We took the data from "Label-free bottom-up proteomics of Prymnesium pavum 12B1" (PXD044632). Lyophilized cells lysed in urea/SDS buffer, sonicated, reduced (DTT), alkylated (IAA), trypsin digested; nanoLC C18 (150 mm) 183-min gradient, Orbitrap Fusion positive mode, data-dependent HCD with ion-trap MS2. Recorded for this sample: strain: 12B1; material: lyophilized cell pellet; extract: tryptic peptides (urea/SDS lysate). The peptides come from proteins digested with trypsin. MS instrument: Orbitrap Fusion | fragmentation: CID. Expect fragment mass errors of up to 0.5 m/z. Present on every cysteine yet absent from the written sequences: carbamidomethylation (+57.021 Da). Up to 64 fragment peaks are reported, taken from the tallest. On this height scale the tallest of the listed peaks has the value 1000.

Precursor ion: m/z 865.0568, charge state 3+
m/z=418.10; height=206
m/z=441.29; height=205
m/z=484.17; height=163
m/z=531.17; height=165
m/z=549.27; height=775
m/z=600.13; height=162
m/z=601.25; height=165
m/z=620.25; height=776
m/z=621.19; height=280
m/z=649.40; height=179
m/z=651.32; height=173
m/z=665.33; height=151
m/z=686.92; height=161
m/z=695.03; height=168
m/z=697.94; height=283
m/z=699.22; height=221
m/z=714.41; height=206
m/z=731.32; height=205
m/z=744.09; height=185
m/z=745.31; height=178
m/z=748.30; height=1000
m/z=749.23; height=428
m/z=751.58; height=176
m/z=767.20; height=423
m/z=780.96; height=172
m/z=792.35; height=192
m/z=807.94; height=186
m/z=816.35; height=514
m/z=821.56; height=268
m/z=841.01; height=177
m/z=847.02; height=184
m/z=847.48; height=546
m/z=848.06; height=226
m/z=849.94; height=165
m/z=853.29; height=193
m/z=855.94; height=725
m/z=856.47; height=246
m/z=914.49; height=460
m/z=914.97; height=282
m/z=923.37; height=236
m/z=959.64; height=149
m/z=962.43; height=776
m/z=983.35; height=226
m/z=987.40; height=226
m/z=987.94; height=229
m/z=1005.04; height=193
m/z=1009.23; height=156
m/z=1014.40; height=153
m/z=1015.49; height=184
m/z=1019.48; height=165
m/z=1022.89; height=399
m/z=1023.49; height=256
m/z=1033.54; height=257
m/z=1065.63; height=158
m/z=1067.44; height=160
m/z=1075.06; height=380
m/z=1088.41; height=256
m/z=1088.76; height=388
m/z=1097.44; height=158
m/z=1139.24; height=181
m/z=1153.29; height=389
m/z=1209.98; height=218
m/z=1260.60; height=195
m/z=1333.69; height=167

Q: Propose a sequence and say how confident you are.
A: AQELQHNEFYGGDAATIQAMENR (almost certain)

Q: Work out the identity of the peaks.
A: {"418.10": "y3", "549.27": "y4", "620.25": "y5", "748.30": "y6", "962.43": "y8", "1033.54": "y9", "1333.69": "y13", "1097.44": "b9", "1260.60": "b10", "780.96": "b14^2", "816.35": "b15^2", "923.37": "b17^2", "987.94": "b18^2", "1022.89": "b19^2", "1088.76": "b20^2", "1153.29": "b21^2", "1209.98": "b22^2", "731.32": "y6-NH3", "1015.49": "y9-H2O", "914.49": "b17-H2O^2", "621.19": "y5+i", "749.23": "y6+i"}

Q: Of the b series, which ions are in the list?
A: b9, b10, b14, b15, b17, b18, b19, b20, b21 and b22.

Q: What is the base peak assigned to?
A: The ion y6 accounts for m/z 748.30: the last 6 residues (QAMENR), charge 1+.

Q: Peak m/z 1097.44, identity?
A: The ion at m/z 1097.44 is b9, corresponding to the first 9 residues (AQELQHNEF), charge 1+.